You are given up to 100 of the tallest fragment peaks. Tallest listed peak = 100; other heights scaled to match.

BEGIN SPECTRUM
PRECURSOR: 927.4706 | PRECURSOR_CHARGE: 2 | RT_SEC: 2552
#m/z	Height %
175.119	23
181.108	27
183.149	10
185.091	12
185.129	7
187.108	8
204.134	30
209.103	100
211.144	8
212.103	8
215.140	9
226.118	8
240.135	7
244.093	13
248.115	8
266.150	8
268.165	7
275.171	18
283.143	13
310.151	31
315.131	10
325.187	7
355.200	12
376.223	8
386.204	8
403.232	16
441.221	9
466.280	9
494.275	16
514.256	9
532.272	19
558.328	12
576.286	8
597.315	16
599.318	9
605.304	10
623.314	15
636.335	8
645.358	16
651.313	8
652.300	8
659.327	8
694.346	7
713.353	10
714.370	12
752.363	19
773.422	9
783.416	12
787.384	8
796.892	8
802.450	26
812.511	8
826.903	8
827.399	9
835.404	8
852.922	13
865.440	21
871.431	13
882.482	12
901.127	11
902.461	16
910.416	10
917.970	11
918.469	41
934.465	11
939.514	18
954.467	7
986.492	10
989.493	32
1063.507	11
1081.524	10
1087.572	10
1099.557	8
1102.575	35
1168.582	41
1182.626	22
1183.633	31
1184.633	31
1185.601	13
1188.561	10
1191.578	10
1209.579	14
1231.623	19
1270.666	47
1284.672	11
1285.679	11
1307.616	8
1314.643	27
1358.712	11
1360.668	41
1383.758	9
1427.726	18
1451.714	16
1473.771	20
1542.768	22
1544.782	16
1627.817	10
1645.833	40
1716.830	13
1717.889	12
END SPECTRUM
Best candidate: unassigned
Observed mass: 1852.927 Da

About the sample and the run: The sample under study is from Homo sapiens. Experimental condition: strain: HEK-293T; material: cells; genotype: Flag empty vector; treatment: anti-Flag immunoprecipitation; time: 48 h after transfection; extract: Flag M2-agarose pull-down, SDS-PAGE. Digested with trypsin. Measured on Orbitrap Fusion Lumos (HCD).